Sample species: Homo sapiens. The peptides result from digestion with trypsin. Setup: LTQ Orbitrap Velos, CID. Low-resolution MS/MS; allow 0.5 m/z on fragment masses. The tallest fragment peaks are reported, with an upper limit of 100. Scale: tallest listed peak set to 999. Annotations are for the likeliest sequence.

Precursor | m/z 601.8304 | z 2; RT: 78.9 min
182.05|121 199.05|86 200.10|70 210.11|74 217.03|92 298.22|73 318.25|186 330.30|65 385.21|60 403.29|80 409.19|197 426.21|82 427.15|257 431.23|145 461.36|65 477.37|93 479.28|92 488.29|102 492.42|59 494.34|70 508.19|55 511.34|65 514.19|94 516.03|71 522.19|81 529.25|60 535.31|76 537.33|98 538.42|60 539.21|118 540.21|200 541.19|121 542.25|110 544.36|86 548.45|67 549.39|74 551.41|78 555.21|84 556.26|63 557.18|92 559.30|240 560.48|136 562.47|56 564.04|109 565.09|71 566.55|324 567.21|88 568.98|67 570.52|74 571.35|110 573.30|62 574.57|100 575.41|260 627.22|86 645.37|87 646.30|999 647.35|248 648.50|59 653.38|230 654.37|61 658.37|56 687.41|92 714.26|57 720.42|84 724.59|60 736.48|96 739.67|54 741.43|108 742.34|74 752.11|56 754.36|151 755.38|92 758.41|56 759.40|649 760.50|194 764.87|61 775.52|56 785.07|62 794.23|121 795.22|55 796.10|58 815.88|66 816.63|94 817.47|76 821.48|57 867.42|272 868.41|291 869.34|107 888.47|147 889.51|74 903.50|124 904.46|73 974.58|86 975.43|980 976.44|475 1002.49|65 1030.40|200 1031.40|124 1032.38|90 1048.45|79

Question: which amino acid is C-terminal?
It is lysine (K).

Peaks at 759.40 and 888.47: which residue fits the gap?
The interval measures 129.07 and matches glutamate (E), residue mass 129.04.

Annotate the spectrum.
318.25 -> y2; 431.23 -> y3; 559.30 -> y4; 646.30 -> y5; 759.40 -> y6; 888.47 -> y7; 975.43 -> y8; 488.29 -> y8²⁺; 557.18 -> b5; 1048.45 -> b9; 741.43 -> y6-H2O; 210.11 -> b2-H2O; 298.22 -> b3-NH3; 426.21 -> b4-H2O; 427.15 -> b4-NH3; 539.21 -> b5-H2O; 540.21 -> b5-NH3; 627.22 -> b6-NH3; 754.36 -> b7-H2O; 867.42 -> b8-H2O; 868.41 -> b8-NH3; 1030.40 -> b9-H2O; 647.35 -> y5+i; 755.38 -> b7-H2O+i; 760.50 -> y6+i; 869.34 -> b8-NH3+i; 889.51 -> y7+i; 976.44 -> y8+i; 1031.40 -> b9-H2O+i

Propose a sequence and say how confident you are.
QVSELSQLYK(+8) (very high)

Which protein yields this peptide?
Ankycorbin (RAI14, Q9P0K7), residues 644 to 653.

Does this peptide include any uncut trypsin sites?
Missed cleavages: none.